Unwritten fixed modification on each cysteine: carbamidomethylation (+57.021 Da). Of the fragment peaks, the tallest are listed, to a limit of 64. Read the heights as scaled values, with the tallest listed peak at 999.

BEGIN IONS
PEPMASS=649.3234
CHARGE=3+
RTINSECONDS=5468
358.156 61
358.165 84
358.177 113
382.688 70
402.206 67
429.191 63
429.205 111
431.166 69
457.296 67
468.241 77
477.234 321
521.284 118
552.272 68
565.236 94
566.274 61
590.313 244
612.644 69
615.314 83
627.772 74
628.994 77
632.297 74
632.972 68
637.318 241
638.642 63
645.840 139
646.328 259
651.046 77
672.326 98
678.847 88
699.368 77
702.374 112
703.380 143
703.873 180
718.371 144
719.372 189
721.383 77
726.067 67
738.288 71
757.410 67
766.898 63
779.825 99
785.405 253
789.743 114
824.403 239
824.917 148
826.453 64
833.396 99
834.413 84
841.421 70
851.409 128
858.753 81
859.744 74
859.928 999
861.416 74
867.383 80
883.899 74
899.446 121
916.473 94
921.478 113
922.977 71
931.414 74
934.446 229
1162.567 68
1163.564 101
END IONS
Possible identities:
* NLADEIKDLTDQLTDGGK, fairly high, 90%
Mods: none; Formula: C81H136N22O33; Intensity explained: 46%; Precursor neutral mass: 1944.948 Da
What each peak is:
ion	m/z
DEI internal	358.17
y4-H2O	358.18
y5	477.23
y6	590.31
y12-NH3 2+	637.32
y12 2+	645.84
b12 2+	678.85
y13 2+	702.37
y7	718.37
y14 2+	766.90
y15 2+	824.40
y8	833.40
b15-H2O 2+	834.41
y16-NH3 2+	851.41
y16 2+	859.93
b8	899.45
y17 2+	916.47
y9	934.45
y11	1162.57

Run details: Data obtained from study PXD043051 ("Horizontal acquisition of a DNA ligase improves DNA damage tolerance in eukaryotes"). The analysed material came from Adineta vaga. Sample conditions: material: whole animal soluble protein extract. Proteolysis was carried out with trypsin. Acquisition was done on timsTOF Pro.